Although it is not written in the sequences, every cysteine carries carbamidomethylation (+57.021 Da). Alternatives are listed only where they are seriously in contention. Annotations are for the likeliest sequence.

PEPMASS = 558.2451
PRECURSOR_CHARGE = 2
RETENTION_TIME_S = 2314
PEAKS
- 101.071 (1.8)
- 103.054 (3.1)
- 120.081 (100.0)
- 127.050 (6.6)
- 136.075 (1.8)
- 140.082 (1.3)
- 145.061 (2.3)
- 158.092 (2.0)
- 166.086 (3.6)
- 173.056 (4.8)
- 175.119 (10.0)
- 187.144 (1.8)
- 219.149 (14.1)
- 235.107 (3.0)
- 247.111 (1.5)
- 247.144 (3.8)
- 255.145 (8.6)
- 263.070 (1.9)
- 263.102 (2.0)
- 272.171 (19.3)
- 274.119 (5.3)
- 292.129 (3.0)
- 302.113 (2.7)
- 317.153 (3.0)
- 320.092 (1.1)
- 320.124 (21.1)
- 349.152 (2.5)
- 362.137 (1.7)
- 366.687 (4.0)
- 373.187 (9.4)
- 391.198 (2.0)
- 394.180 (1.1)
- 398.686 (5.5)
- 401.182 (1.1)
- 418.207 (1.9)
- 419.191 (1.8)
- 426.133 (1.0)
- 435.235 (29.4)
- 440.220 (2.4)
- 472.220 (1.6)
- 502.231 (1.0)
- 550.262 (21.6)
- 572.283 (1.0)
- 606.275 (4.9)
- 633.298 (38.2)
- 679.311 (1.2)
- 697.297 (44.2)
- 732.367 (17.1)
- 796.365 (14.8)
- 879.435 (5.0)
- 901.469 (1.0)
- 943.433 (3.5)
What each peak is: 175.119 y1, 272.171 y2, 435.235 y3, 550.262 y4, 697.297 y5, 349.152 y5(2+), 796.365 y6, 398.686 y6(2+), 943.433 y7, 472.220 y7(2+), 173.056 b2, 320.124 b3, 419.191 b4, 158.092 y1-NH3, 255.145 y2-NH3, 418.207 y3-NH3, 633.298 y5-CH4SO, 317.153 y5-CH4SO(2+), 732.367 y6-CH4SO, 366.687 y6-CH4SO(2+), 879.435 y7-CH4SO, 440.220 y7-CH4SO(2+), 302.113 b3-H2O, 401.182 b4-H2O, 502.231 b5-CH4SO, 145.061 a2, 292.129 a3, 391.198 a4, 219.149 int. FV-CO, 235.107 int. DF-CO, 247.111 int. VM[Oxidation], 247.144 int. FV, 263.070 int. M[Oxidation]D, 263.102 int. DF, 362.137 int. VM[Oxidation]D, 394.180 int. FVM[Oxidation], 426.133 int. M[Oxidation]DY, 120.081 Imm-F, 136.075 Imm-Y
Best candidate: GDFVM[Oxidation]DYPR (very strong)
Modified residues: oxidation on M5; Monoisotopic mass: 1114.4753 Da

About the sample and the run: The sample was taken from Homo sapiens. Proteolytic enzyme: trypsin. Dissociation method: HCD.